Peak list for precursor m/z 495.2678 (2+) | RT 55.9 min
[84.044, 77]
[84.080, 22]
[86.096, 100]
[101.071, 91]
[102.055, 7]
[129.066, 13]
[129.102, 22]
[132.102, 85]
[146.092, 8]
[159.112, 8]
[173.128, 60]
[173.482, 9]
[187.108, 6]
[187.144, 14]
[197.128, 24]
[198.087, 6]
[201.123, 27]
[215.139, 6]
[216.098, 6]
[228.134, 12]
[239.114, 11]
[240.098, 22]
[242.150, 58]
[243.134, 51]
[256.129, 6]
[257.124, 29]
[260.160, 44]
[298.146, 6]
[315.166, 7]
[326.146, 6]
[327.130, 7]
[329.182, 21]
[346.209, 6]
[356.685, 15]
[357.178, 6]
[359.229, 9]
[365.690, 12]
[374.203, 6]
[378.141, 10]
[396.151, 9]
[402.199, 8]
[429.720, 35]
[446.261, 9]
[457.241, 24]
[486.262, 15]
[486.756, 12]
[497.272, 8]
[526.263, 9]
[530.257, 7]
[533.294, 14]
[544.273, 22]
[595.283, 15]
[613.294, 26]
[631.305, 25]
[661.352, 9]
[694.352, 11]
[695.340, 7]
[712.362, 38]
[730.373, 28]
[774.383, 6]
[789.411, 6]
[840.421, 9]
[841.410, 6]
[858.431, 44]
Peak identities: y1 at 132.102; y2 at 260.160; y3 at 359.229; y4 at 446.261; y5 at 533.294; y6 at 661.352; y7 at 789.411; b2 at 201.123; b3 at 329.182; b4 at 457.241; b5 at 544.273; b6 at 631.305; b7 at 730.373; b8 at 858.431; y2-H2O at 242.150; y2-NH3 at 243.134; b5-H2O at 526.263; b6-H2O at 613.294; b7-H2O at 712.362; b8-H2O at 840.421; b8-NH3 at 841.410; a2 at 173.128; p-H2O++ at 486.262; p-NH3++ at 486.756; internal SV-CO at 159.112; internal SV at 187.108; internal QS-H2O at 198.087; internal QS at 216.098; internal VQ at 228.134; internal QQ at 257.124; internal SVQ at 315.166; internal QSSV at 402.199; immonium Q-NH3 at 84.044; immonium L/I at 86.096; immonium Q at 101.071
Proposed peptide: SLQQSSVQL
Estimated confidence: 0.99
Error: +2.1 ppm; Explained intensity: 75%; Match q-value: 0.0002; Protein match: Dual E2 ubiquitin-conjugating enzyme/E3 ubiquitin-protein ligase BIRC6 (BIRC6, Q9NR09); Residues: 2448-2456; Precursor neutral mass: 988.521 Da

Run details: Organism of origin: Homo sapiens. Conditions of this sample: run type: fraction series; strain: SK-N-MC expressing HLA-A*02:01; material: cells; health: Ewing sarcoma; treatment: interferon gamma; dose: 100 IU/mL; time: 24 h; extract: HLA class I peptides (bb7.2 immunoprecipitation); fraction: 5. No protease was used to prepare these peptides. Measured on Orbitrap Fusion (HCD).